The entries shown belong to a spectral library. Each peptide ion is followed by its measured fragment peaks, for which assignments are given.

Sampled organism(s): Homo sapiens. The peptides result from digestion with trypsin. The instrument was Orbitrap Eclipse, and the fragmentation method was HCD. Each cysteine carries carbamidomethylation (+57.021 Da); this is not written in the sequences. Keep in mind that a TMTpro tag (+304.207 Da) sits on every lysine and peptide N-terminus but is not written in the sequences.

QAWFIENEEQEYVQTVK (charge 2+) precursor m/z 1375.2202
1) 113.43 <41>
2) 113.44 <45>
3) 119.81 <43>
4) 119.83 <51>
5) 120.08 <47> <F immonium>
6) 136.07 <79> <Y immonium>
7) 138.05 <89>
8) 142.59 <42>
9) 151.64 <46>
10) 159.09 <56> <W immonium>
11) 161.63 <42>
12) 168.06 <50>
13) 172.57 <41>
14) 181.61 <789>
15) 212.10 <52>
16) 228.13 <48> <internal VQ>
17) 229.69 <40>
18) 230.17 <225>
19) 233.18 <91>
20) 235.14 <50>
21) 240.10 <105> <internal EQ-18>
22) 241.08 <73>
23) 244.09 <72> <internal EN>
24) 248.19 <42>
25) 258.11 <98> <internal EQ>
26) 258.12 <73> <internal AW>
27) 305.21 <280> <cleaved tag>
28) 311.17 <39>
29) 322.24 <57>
30) 355.12 <53> <internal ENE-18>
31) 369.14 <49> <internal EEQ-18>
32) 373.13 <72> <internal ENE>
33) 387.15 <49> <internal EEQ>
34) 388.29 <53>
35) 405.19 <58> <internal AWF>
36) 405.28 <246> <a1>
37) 418.30 <73>
38) 421.17 <50> <internal QEY>
39) 433.27 <999> <b1>
40) 451.32 <684> <y1>
41) 476.31 <152> <a2>
42) 484.17 <47>
43) 504.31 <790> <b2>
44) 550.39 <244> <y2>
45) 651.43 <261> <y3>
46) 662.39 <249> <a3>
47) 690.39 <514> <b3>
48) 761.48 <61> <y4-18>
49) 762.47 <95> <y4-17>
50) 779.49 <139> <y4>
51) 809.46 <107> <a4>
52) 810.46 <116>
53) 837.46 <460> <b4>
54) 878.56 <92> <y5>
55) 879.56 <93> <y5 M+1>
56) 950.54 <162> <b5>
57) 951.54 <249>
58) 1041.62 <66> <y6>
59) 1079.58 <105> <b6>
60) 1080.58 <157>
61) 1194.62 <75>
62) 1323.67 <80>
63) 1452.71 <52>
64) 1653.81 <41> <y11-17>
Match probability: 99%